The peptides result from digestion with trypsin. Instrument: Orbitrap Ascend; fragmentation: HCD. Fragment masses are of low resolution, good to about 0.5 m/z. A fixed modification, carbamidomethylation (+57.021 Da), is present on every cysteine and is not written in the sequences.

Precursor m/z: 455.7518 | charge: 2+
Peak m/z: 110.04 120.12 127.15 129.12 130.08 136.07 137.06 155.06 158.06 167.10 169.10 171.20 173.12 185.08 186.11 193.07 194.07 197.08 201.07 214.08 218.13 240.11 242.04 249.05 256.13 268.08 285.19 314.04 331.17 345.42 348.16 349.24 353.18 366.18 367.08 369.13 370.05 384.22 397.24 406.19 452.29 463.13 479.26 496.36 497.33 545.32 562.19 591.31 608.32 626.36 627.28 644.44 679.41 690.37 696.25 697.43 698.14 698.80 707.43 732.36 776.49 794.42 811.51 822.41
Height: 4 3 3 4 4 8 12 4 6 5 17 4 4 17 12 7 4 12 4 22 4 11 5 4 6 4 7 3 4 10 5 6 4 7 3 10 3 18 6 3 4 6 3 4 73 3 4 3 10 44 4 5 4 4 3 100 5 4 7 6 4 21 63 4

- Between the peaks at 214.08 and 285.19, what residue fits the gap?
  Observed difference: 71.11. Matching residue: alanine (A). Residue mass: 71.04.

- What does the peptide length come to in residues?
  Peptide length = 8 residues.

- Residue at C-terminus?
  R (arginine).

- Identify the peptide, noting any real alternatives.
    VNAELQAR[Label:13C(6)15N(4)]: almost certain

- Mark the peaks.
  167.10 = y1-H2O, 185.08 = y1, 197.08 = b2-NH3, 214.08 = b2, 256.13 = y2, 268.08 = b3-NH3, 285.19 = b3, 366.18 = y3-H2O, 384.22 = y3, 479.26 = y4-H2O, 497.33 = y4, 608.32 = y5-H2O, 626.36 = y5, 627.28 = y5 isotope, 679.41 = y6-H2O, 697.43 = y6, 794.42 = y7-NH3, 811.51 = y7

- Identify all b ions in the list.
  b2 and b3.

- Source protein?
  Apoptosis-inducing factor 1, mitochondrial (AIFM1, O95831), residues 423 to 430.

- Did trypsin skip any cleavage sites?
  None.

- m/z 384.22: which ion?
  Identity of m/z 384.22: y3 - the last 3 residues (QAR), charge 1+.